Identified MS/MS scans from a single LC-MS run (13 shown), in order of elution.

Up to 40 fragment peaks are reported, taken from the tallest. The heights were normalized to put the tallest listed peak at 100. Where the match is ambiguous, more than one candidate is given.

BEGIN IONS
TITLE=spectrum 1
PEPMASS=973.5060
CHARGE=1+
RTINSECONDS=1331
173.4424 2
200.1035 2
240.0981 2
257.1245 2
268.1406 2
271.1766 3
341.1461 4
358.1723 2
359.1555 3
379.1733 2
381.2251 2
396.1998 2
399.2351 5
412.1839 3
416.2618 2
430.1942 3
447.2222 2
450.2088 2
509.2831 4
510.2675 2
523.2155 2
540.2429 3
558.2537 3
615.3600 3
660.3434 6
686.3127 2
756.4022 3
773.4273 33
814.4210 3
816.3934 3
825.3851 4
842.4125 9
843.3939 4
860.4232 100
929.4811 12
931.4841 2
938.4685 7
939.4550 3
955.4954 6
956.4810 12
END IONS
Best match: AEGTAQQRL
Certainty: near certain, 99%
Chemical formula: C39H68N14O15; Theoretical neutral mass: 972.4989 Da; Protein match: Plectin (PLEC, Q15149); Precursor neutral mass: 972.499 Da
Matched peaks:
| m/z | ion |
|---|---|
| 416.2618 | y3 |
| 615.3600 | y5 |
| 773.4273 | y7 |
| 359.1555 | b4 |
| 430.1942 | b5 |
| 558.2537 | b6 |
| 686.3127 | b7 |
| 842.4125 | b8 |
| 756.4022 | y7-NH3 |
| 341.1461 | b4-H2O |
| 412.1839 | b5-H2O |
| 540.2429 | b6-H2O |
| 825.3851 | b8-NH3 |
| 814.4210 | a8 |
| 955.4954 | p-H2O |
| 956.4810 | p-NH3 |
| 358.1723 | int(GTAQ) |

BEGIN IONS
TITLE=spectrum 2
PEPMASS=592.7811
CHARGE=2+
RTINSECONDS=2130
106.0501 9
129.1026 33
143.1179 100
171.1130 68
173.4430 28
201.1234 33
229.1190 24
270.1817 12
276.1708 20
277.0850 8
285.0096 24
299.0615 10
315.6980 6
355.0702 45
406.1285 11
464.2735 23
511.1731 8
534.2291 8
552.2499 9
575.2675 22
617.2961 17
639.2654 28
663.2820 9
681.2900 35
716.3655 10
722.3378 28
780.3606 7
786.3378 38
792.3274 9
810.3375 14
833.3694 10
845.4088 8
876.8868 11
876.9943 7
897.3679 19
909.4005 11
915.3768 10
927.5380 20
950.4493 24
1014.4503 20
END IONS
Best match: AVVEFKM(ox)EES
Certainty: near certain, 99%
Chemical formula: C51H81N11O19S; Theoretical neutral mass: 1183.5431 Da; Protein match: Heterogeneous nuclear ribonucleoprotein M (HNRNPM, P52272); Precursor neutral mass: 1183.548 Da
Matched peaks:
| m/z | ion |
|---|---|
| 106.0501 | y1 |
| 511.1731 | y4 |
| 639.2654 | y5 |
| 786.3378 | y6 |
| 915.3768 | y7 |
| 1014.4503 | y8 |
| 171.1130 | b2 |
| 270.1817 | b3 |
| 575.2675 | y5-CH4SO |
| 722.3378 | y6-CH4SO |
| 897.3679 | y7-H2O |
| 950.4493 | y8-CH4SO |
| 143.1179 | a2 |
| 201.1234 | int(VE-CO) |
| 229.1190 | int(VE) |
| 276.1708 | int(FK) |
| 277.0850 | int(M(ox)E) |
| 406.1285 | int(M(ox)EE) |
| 552.2499 | int(EFKM(ox)) |

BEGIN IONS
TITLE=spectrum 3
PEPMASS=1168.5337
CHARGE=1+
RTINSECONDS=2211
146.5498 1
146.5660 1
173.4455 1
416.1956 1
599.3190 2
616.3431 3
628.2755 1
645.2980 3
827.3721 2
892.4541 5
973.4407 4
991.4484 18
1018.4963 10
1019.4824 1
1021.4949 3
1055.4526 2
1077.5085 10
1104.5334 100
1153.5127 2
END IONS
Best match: M(ox)EFERQAEI
Certainty: very likely, 90%
Chemical formula: C49H77N13O18S; Theoretical neutral mass: 1167.5230 Da; Protein match: Charged multivesicular body protein 2a (CHMP2A, O43633); Precursor neutral mass: 1167.526 Da
Matched peaks:
| m/z | ion |
|---|---|
| 616.3431 | y5 |
| 892.4541 | y7 |
| 1021.4949 | y8 |
| 599.3190 | y5-NH3 |
| 645.2980 | b5-CH4SO |
| 973.4407 | b8-CH4SO |
| 1104.5334 | p-CH4SO |

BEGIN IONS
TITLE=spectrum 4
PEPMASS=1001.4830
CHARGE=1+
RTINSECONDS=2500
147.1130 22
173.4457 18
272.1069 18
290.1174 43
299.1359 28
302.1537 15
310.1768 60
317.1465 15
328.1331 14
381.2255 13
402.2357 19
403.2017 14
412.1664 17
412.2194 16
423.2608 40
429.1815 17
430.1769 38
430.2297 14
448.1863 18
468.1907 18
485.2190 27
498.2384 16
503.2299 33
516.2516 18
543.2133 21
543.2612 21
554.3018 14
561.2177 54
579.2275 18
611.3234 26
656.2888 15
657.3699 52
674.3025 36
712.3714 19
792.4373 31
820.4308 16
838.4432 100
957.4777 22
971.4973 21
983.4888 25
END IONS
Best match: GTMTGMLYK
Certainty: near certain, 99%
Chemical formula: C43H72N10O13S2; Theoretical neutral mass: 1000.4722 Da; Precursor neutral mass: 1000.476 Da
Matched peaks:
| m/z | ion |
|---|---|
| 147.1130 | y1 |
| 310.1768 | y2 |
| 423.2608 | y3 |
| 554.3018 | y4 |
| 611.3234 | y5 |
| 712.3714 | y6 |
| 290.1174 | b3 |
| 448.1863 | b5 |
| 579.2275 | b6 |
| 430.1769 | b5-H2O |
| 561.2177 | b6-H2O |
| 674.3025 | b7-H2O |
| 302.1537 | int(GML) |
| 403.2017 | int(TGML) |
Probably co-isolated: SATGLARYY (1+, m/z 1001.51): b4 317.1465, b5 430.2297, b7 657.3699, b8 820.4308

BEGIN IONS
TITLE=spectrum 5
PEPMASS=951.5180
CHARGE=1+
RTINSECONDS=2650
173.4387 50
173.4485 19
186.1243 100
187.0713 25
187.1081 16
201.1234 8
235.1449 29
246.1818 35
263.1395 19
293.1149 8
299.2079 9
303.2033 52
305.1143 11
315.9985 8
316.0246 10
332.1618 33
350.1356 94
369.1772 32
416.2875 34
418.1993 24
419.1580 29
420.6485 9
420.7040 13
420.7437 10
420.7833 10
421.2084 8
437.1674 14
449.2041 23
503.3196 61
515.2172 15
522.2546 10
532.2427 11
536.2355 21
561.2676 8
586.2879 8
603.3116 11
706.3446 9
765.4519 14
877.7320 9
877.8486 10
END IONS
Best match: GEYVSLGKV
Certainty: near certain, 99%
Chemical formula: C43H70N10O14; Theoretical neutral mass: 950.5073 Da; Precursor neutral mass: 950.511 Da
Matched peaks:
| m/z | ion |
|---|---|
| 246.1818 | y2 |
| 303.2033 | y3 |
| 416.2875 | y4 |
| 503.3196 | y5 |
| 765.4519 | y7 |
| 187.0713 | b2 |
| 350.1356 | b3 |
| 449.2041 | b4 |
| 536.2355 | b5 |
| 706.3446 | b7 |
| 421.2084 | a4 |
| 299.2079 | int(LGK) |

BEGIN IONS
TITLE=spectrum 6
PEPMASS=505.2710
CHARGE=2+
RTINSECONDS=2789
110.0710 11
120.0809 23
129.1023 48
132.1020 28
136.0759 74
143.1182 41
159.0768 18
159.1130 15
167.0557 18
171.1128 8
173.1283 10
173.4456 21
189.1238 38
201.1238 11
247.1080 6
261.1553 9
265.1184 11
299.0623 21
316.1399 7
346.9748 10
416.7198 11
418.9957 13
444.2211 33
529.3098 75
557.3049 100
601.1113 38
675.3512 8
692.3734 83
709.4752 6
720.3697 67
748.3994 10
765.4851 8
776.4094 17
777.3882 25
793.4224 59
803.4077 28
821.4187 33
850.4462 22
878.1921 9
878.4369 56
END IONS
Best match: REASIYTGI
Certainty: near certain, 99%
Chemical formula: C44H72N12O15; Theoretical neutral mass: 1008.5240 Da; Protein match: V-type proton ATPase catalytic subunit A (ATP6V1A, P38606); Precursor neutral mass: 1008.527 Da
Matched peaks:
| m/z | ion |
|---|---|
| 132.1020 | y1 |
| 189.1238 | y2 |
| 444.2211 | b4 |
| 557.3049 | b5 |
| 720.3697 | b6 |
| 821.4187 | b7 |
| 878.4369 | b8 |
| 171.1128 | y2-H2O |
| 803.4077 | b7-H2O |
| 529.3098 | a5 |
| 692.3734 | a6 |
| 793.4224 | a7 |
| 850.4462 | a8 |
| 159.0768 | int(AS) |
| 173.1283 | int(SI-CO) |
| 201.1238 | int(SI) |
| 247.1080 | int(YT-H2O) |
| 265.1184 | int(YT) |
| 136.0759 | imm Y |

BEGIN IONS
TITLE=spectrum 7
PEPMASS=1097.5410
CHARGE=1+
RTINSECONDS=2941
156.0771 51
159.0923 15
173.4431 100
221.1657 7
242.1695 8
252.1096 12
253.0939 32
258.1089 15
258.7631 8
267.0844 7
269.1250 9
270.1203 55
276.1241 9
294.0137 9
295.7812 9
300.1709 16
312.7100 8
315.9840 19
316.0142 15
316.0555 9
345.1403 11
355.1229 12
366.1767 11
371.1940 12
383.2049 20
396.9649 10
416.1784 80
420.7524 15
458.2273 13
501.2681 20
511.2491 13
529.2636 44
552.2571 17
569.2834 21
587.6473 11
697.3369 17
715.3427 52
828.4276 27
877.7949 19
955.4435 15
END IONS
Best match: ASQELWLNH
Certainty: near certain, 99%
Chemical formula: C49H72N14O15; Theoretical neutral mass: 1096.5302 Da; Protein match: Zinc finger protein 574 (ZNF574, Q6ZN55); Precursor neutral mass: 1096.534 Da
Matched peaks:
| m/z | ion |
|---|---|
| 156.0771 | y1 |
| 270.1203 | y2 |
| 383.2049 | y3 |
| 569.2834 | y4 |
| 416.1784 | b4 |
| 529.2636 | b5 |
| 715.3427 | b6 |
| 828.4276 | b7 |
| 252.1096 | y2-H2O |
| 552.2571 | y4-NH3 |
| 511.2491 | b5-H2O |
| 697.3369 | b6-H2O |
| 501.2681 | a5 |
| 258.1089 | int(QE) |
| 300.1709 | int(LW) |
| 345.1403 | int(SQE) |
| 371.1940 | int(QEL) |
| 458.2273 | int(SQEL) |
| 159.0923 | imm W |

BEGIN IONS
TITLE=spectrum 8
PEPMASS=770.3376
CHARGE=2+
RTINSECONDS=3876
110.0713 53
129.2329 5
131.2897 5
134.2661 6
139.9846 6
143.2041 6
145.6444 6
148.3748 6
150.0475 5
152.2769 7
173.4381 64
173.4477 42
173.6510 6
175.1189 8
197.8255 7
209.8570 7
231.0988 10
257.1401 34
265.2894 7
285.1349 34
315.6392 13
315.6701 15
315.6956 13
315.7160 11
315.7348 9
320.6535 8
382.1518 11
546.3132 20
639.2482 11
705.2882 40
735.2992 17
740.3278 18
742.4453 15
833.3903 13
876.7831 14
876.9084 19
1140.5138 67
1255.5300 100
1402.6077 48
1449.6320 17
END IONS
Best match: HFDGSYSTFGEHR
Certainty: very likely, 90%
Chemical formula: C68H90N20O22; Theoretical neutral mass: 1538.6539 Da; Protein match: Alpha-2-macroglobulin (A2M, Q7SIH1); Precursor neutral mass: 1538.661 Da
Matched peaks:
| m/z | ion |
|---|---|
| 175.1189 | y1 |
| 833.3903 | y7 |
| 1140.5138 | y10 |
| 1255.5300 | y11 |
| 1402.6077 | y12 |
| 285.1349 | b2 |
| 382.1518 | b3-H2O |
| 257.1401 | a2 |
| 110.0713 | imm H |

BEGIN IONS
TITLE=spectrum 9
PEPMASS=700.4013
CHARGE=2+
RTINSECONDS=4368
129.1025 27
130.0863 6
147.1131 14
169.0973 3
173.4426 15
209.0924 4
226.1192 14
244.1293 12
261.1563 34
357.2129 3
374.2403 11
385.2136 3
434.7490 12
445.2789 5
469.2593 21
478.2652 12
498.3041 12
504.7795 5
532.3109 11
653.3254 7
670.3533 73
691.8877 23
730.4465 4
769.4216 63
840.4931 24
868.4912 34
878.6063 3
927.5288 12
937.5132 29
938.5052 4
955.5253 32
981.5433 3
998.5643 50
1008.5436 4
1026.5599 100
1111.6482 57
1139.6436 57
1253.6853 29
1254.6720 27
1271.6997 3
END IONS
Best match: RVIEGDVVSALNK
Certainty: near certain, 99%
Chemical formula: C60H106N18O20; Theoretical neutral mass: 1398.7831 Da; Protein match: LIM and senescent cell antigen-like-containing domain protein 1 (LIMS1, P48059); Precursor neutral mass: 1398.788 Da
Matched peaks:
| m/z | ion |
|---|---|
| 147.1131 | y1 |
| 261.1563 | y2 |
| 374.2403 | y3 |
| 445.2789 | y4 |
| 532.3109 | y5 |
| 730.4465 | y7 |
| 498.3041 | b4 |
| 670.3533 | b6 |
| 769.4216 | b7 |
| 385.2136 | b7++ |
| 868.4912 | b8 |
| 434.7490 | b8++ |
| 955.5253 | b9 |
| 478.2652 | b9++ |
| 1026.5599 | b10 |
| 1139.6436 | b11 |
| 1253.6853 | b12 |
| 129.1025 | y1-H2O |
| 130.0863 | y1-NH3 |
| 244.1293 | y2-NH3 |
| 357.2129 | y3-NH3 |
| 653.3254 | b6-NH3 |
| 937.5132 | b9-H2O |
| 469.2593 | b9-H2O++ |
| 1008.5436 | b10-H2O |
| 504.7795 | b10-H2O++ |
| 840.4931 | a8 |
| 927.5288 | a9 |
| 998.5643 | a10 |
| 1111.6482 | a11 |
| 691.8877 | p-NH3++ |

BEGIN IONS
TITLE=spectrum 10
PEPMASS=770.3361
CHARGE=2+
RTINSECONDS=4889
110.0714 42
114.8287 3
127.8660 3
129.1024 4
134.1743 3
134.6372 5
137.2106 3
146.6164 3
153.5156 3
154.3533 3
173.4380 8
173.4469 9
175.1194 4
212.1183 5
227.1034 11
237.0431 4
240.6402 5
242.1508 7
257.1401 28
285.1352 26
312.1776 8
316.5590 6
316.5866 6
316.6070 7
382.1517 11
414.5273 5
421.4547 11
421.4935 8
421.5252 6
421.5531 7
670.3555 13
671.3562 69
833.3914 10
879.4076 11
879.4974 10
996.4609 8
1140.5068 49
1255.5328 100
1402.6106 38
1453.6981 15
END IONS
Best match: HFDGSYSTFGEHR
Certainty: near certain, 99%
Chemical formula: C68H90N20O22; Theoretical neutral mass: 1538.6539 Da; Protein match: Alpha-2-macroglobulin (A2M, Q7SIH1); Precursor neutral mass: 1538.658 Da
Matched peaks:
| m/z | ion |
|---|---|
| 175.1194 | y1 |
| 312.1776 | y2 |
| 833.3914 | y7 |
| 996.4609 | y8 |
| 1140.5068 | y10 |
| 1255.5328 | y11 |
| 1402.6106 | y12 |
| 285.1352 | b2 |
| 382.1517 | b3-H2O |
| 257.1401 | a2 |
| 110.0714 | imm H |

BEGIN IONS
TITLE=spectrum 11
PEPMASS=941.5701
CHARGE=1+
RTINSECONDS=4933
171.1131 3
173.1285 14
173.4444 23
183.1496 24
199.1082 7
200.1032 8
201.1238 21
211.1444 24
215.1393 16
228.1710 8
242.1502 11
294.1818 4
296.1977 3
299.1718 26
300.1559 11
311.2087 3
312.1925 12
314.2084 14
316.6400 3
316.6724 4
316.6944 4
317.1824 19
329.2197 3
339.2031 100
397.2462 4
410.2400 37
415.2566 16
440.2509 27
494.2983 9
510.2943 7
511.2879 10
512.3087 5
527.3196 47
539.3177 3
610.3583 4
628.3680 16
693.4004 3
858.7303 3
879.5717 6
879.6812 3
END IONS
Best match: SLITPLQAV
Certainty: near certain, 98%
Chemical formula: C43H76N10O13; Theoretical neutral mass: 940.5593 Da; Protein match: DNA-dependent protein kinase catalytic subunit (PRKDC, P78527); Precursor neutral mass: 940.563 Da
Matched peaks:
| m/z | ion |
|---|---|
| 317.1824 | y3 |
| 527.3196 | y5 |
| 628.3680 | y6 |
| 201.1238 | b2 |
| 314.2084 | b3 |
| 415.2566 | b4 |
| 512.3087 | b5 |
| 171.1131 | y2-H2O |
| 299.1718 | y3-H2O |
| 510.2943 | y5-NH3 |
| 610.3583 | y6-H2O |
| 397.2462 | b4-H2O |
| 494.2983 | b5-H2O |
| 173.1285 | a2 |
| 294.1818 | int(ITP-H2O) |
| 312.1925 | int(ITP) |
| 339.2031 | int(PLQ) |
| 410.2400 | int(PLQA) |
| 440.2509 | int(TPLQ) |

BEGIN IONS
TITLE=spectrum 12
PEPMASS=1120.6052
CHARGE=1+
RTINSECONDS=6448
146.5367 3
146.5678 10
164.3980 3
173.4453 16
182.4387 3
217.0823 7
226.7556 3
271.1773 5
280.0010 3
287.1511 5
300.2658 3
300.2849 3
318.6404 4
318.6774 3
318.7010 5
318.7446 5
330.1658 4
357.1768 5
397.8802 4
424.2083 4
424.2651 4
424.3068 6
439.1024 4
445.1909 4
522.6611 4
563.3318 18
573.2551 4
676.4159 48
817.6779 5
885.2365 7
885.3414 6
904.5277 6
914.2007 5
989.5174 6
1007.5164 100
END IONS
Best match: SEIDQLFRI
Certainty: near certain, 99%
Chemical formula: C50H81N13O16; Theoretical neutral mass: 1119.5924 Da; Precursor neutral mass: 1119.598 Da
Matched peaks:
| m/z | ion |
|---|---|
| 676.4159 | y5 |
| 904.5277 | y7 |
| 217.0823 | b2 |
| 330.1658 | b3 |
| 445.1909 | b4 |
| 573.2551 | b5 |
| 989.5174 | b8 |
| 357.1768 | int(IDQ) |

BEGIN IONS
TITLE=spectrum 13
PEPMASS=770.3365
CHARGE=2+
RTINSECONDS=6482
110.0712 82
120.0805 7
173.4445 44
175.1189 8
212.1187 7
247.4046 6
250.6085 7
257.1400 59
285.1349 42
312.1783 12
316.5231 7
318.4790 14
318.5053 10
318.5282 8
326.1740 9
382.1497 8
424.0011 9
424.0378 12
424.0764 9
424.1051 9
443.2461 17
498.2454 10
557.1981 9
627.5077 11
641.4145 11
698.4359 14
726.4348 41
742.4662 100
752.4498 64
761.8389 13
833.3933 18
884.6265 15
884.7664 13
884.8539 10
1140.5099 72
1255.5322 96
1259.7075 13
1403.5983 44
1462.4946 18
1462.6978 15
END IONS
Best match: HFDGSYSTFGEHR
Certainty: near certain, 98%
Chemical formula: C68H90N20O22; Theoretical neutral mass: 1538.6539 Da; Protein match: Alpha-2-macroglobulin (A2M, Q7SIH1); Precursor neutral mass: 1538.658 Da
Matched peaks:
| m/z | ion |
|---|---|
| 175.1189 | y1 |
| 312.1783 | y2 |
| 498.2454 | y4 |
| 833.3933 | y7 |
| 1140.5099 | y10 |
| 1255.5322 | y11 |
| 285.1349 | b2 |
| 382.1497 | b3-H2O |
| 257.1400 | a2 |
| 110.0712 | imm H |
| 120.0805 | imm F |

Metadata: The sample was prepared from Homo sapiens. Proteolytic digestion was not part of the sample preparation. These spectra were measured on Orbitrap Fusion.